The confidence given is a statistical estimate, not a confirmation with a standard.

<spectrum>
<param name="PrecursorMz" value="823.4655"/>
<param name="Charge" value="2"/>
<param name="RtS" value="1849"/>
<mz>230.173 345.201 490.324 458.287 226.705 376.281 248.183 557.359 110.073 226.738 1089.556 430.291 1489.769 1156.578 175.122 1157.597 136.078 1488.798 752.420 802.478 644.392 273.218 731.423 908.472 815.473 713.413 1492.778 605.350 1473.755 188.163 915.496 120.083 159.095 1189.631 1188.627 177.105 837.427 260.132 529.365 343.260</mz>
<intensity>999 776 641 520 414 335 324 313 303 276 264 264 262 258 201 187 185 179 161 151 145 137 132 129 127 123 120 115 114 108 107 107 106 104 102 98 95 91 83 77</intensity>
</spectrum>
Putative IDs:
- [TMT6plex]-DIVSSYFDGGK[TMT6plex]	0.99
Chemical formula: C69[13C]8H118N14[15N]2O23
Error: +24.3 ppm
Cleavages seen: 9 of 10
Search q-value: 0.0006
Neutral mass: 1644.916 Da
Fragment annotation: 120.083 (immonium F), 136.078 (immonium Y), 230.173 (whole tag), 345.201 (b1), 376.281 (y1), 430.291 (a2), 458.287 (b2), 490.324 (y3), 529.365 (a3), 557.359 (b3), 605.350 (y4), 644.392 (b4), 713.413 (b5-H2O), 731.423 (b5), 752.420 (y5), 915.496 (y6), 1089.556 (y8), 1156.578 (b8), 1157.597 (b8 M+1), 1188.627 (y9), 1189.631 (y9 M+1)

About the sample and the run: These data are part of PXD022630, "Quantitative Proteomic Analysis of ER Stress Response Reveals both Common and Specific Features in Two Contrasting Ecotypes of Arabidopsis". The sample originates from Arabidopsis thaliana. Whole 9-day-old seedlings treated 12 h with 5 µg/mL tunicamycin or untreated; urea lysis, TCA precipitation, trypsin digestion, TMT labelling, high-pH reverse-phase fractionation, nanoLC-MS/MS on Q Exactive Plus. The protease used was trypsin. Precursors were fragmented using HCD.